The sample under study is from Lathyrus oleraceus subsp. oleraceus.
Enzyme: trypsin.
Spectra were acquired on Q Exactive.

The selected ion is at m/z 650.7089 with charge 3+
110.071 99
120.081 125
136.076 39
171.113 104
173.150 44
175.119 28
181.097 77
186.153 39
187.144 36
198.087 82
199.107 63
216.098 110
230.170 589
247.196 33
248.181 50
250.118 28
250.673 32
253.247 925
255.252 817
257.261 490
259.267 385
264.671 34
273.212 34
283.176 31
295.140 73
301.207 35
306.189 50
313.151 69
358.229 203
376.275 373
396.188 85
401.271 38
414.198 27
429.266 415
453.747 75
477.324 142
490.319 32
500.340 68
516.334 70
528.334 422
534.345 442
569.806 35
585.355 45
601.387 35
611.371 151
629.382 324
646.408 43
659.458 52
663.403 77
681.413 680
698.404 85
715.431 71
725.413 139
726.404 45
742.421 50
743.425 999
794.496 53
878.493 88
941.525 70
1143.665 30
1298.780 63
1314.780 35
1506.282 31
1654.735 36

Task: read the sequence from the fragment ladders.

Precursor neutral mass is 1949.105 Da (m/z 650.7089, charge state 3+).

y series, read from the C-terminus, starting from water plus a proton (19.018):
y1 376.275: +357.257 = K(+229.16)
y2 477.324: +101.049 = T
y3 534.345: +57.021 = G
y4 681.413: +147.068 = F
y5 794.496: +113.083 = L/I
Last y ion to MH+: 1155.62 = a gap, not read here

With a proton (1.007) as the starting point, the b ladder from the N-terminus reads:
b1 358.229: +357.222 = Q with the terminal +229.16
b2 429.266: +71.037 = A
b3 528.334: +99.068 = V
b4 629.382: +101.048 = T
b5 743.425: +114.043 = N
b7 941.525: +198.100 = perhaps P + T (order unknown)

Given the precursor mass, the b ion at 941.525 and the y ion at 794.496 break bonds that are 215.10 apart: perhaps N + T, or Q + S (order unknown)

From these steps alone: [+229.1629]-QAVTN{198.100}{215.10}LFGTK[+229.1629]. L is written for L/I.

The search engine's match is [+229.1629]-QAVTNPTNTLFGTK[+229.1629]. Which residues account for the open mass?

198.100 = PT (calculated 198.100)
215.10 = NT (calculated 215.091)
Peptide mass: 1949.099 Da (calculated).

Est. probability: 0.99
Labelled peaks:
120.08 → immonium F
171.11 → internal AV
181.10 → internal PT-H2O
198.09 → internal TN-H2O
199.11 → internal PT
216.10 → internal TN
230.17 → whole tag
295.14 → internal TNP-H2O
313.15 → internal TNP
358.23 → b(1)
376.28 → y(1)
401.27 → a(2)
414.20 → internal TNPT
429.27 → b(2)
477.32 → y(2)
500.34 → a(3)
516.33 → y(3)-H2O
528.33 → b(3)
534.35 → y(3)
601.39 → a(4)
611.37 → b(4)-H2O
629.38 → b(4)
663.40 → y(4)-H2O
681.41 → y(4)
715.43 → a(5)
725.41 → b(5)-H2O
726.40 → b(5)-NH3
743.43 → b(5)
794.50 → y(5)
941.53 → b(7)